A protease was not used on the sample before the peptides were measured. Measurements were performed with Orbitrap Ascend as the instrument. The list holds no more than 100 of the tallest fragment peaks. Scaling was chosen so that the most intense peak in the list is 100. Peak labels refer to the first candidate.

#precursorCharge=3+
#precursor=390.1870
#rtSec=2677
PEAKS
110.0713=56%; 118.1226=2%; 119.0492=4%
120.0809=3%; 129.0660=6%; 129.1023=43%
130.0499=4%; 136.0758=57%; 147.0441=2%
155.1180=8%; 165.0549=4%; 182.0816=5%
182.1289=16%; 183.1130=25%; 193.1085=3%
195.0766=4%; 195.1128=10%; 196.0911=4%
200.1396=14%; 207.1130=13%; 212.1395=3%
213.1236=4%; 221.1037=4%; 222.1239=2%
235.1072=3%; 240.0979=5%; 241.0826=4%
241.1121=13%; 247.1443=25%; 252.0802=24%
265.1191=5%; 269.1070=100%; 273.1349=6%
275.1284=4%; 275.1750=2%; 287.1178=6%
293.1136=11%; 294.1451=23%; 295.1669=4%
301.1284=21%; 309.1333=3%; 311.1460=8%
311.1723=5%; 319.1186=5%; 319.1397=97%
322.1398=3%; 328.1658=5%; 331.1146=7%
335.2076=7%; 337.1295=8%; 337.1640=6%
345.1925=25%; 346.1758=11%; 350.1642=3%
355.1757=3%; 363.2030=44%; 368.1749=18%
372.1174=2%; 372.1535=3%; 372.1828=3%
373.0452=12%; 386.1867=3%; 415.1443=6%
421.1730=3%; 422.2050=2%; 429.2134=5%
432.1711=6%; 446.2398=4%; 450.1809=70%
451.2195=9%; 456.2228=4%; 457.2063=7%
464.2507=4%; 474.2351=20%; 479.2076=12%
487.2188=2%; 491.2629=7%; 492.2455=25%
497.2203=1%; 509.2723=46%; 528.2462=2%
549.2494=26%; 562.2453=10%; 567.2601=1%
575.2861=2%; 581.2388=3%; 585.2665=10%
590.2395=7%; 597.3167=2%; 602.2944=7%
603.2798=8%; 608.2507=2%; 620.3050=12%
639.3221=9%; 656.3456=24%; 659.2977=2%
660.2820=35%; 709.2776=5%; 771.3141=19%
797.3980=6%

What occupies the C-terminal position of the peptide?
Tyrosine, written Y.

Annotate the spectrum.
182.08 → y(1)
319.14 → y(2)
450.18 → y(3)
549.25 → y(4)
275.13 → y(4)^2
200.14 → b(2)
363.20 → b(3)
492.25 → b(4)
620.31 → b(5)
301.13 → y(2)-H2O
432.17 → y(3)-H2O
660.28 → y(5)-NH3
182.13 → b(2)-H2O
183.11 → b(2)-NH3
345.19 → b(3)-H2O
346.18 → b(3)-NH3
474.24 → b(4)-H2O
602.29 → b(5)-H2O
603.28 → b(5)-NH3
335.21 → a(3)
464.25 → a(4)
207.11 → internal AY-CO
235.11 → internal AY
241.11 → internal MH-CO
265.12 → internal YE-CO
269.11 → internal MH
293.11 → internal YE
368.17 → internal VMH
421.17 → internal YEQ
110.07 → H immonium
136.08 → Y immonium

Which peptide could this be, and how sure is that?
{"KAYEQVMHY": "99%"}

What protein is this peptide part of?
Hepatocyte nuclear factor 3-beta (FOXA2, Q9Y261), residues 403 to 411.

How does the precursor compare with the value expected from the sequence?
The deviation from the calculated m/z of 390.1867 is +0.8 ppm.

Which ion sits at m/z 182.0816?
m/z 182.0816 is identified as y(1), representing the last residue (Y), charge 1+.

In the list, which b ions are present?
b2, b3, b4 and b5.